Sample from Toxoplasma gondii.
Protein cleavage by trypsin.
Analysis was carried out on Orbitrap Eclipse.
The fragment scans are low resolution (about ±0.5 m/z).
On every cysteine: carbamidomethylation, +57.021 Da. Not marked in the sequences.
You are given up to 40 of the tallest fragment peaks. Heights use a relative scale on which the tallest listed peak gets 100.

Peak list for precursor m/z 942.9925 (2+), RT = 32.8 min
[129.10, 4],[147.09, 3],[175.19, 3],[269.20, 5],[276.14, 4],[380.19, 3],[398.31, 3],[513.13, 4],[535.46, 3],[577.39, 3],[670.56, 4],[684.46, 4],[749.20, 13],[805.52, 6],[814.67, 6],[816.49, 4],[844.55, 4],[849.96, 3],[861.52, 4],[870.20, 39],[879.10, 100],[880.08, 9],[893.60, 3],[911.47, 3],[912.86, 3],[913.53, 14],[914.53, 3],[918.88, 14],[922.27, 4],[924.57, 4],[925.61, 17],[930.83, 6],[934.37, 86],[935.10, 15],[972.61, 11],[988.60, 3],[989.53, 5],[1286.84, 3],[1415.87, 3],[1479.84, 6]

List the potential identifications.
EREAIAAGDRLNAEIEK (prob. 0.99)

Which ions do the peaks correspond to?
934.37 p-18^2, 870.20 b16^2, 913.53 b9, 749.20 b14^2, 972.61 y8, 805.52 b15^2, 1479.84 b14-17, 269.20 b2-17, 129.10 y1-18, 670.56 b6, 684.46 b13^2, 276.14 y2, 816.49 y7, 914.53 b9 M+1, 147.09 y1, 1286.84 y12, 398.31 b3-17

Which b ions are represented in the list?
b6, b9, b13, b14, b15 and b16.

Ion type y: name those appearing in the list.
y1, y2, y7, y8 and y12.